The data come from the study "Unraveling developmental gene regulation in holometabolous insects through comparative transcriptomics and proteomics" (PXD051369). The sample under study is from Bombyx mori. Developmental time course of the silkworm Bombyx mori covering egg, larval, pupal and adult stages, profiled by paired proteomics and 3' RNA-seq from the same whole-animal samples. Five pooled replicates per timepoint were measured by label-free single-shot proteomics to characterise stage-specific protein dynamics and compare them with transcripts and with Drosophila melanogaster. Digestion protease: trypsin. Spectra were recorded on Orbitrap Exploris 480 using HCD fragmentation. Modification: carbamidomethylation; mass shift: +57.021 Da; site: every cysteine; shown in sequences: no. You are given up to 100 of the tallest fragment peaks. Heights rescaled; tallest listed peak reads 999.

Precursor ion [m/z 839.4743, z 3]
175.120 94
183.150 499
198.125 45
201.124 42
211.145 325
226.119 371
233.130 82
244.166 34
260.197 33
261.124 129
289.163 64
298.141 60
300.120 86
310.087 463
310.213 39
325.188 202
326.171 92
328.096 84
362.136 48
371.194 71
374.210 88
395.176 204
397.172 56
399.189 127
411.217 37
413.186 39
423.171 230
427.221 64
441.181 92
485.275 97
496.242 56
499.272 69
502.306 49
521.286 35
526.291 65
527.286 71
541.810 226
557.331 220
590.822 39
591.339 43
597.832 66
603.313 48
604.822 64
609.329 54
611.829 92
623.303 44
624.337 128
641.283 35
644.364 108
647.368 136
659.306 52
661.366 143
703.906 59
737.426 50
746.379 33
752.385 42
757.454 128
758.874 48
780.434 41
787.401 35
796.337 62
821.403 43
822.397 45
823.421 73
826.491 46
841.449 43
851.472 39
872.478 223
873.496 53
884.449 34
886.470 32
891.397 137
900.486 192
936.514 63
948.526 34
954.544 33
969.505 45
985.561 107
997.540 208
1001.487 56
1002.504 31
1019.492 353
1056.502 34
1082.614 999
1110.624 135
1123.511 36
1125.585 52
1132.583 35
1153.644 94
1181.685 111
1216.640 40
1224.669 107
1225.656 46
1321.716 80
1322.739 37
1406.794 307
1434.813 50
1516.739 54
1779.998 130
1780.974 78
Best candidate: IPPSDVKPYIPQVPLDLSPEAIK
Confidence: 0.99
Modified residues: none
Precursor mass error: +2.9 ppm
Share of listed intensity explained: 51%
Protein: Pyruvate carboxylase (A0A8R1WHX8)
Position in protein: 523-545
Taxon: Bombyx mori
Neutral mass: 2515.401 Da
Peak annotations:
260.197 y2 +IK
557.331 y5 +PEA
644.364 y6 +S
757.454 y7 +L
872.478 y8 +D
985.561 y9 +L
1082.614 y10 +P
541.810 y10(2+)
1181.685 y11 +V
591.339 y11(2+)
1406.794 y13 +PQ
703.906 y13(2+)
1779.998 y16 +PYI
954.544 y17(2+) +K
1153.644 y21(2+)
211.145 b2 +IP
609.329 b6
737.426 b7 +K
997.540 b9 +PY
499.272 b9(2+)
1110.624 b10 +I
1434.813 b13 +PQV
183.150 a2
298.141 int. PEA
300.120 int. PSD
310.213 int. VPL
325.188 int. PQV
326.171 int. PLD
374.210 int. PYI
397.172 int. PPSD
399.189 int. PSDV
427.221 int. LSPE
496.242 int. PPSDV
502.306 int. KPYI
526.291 int. PLDLS
527.286 int. PSDVK
624.337 int. PPSDVK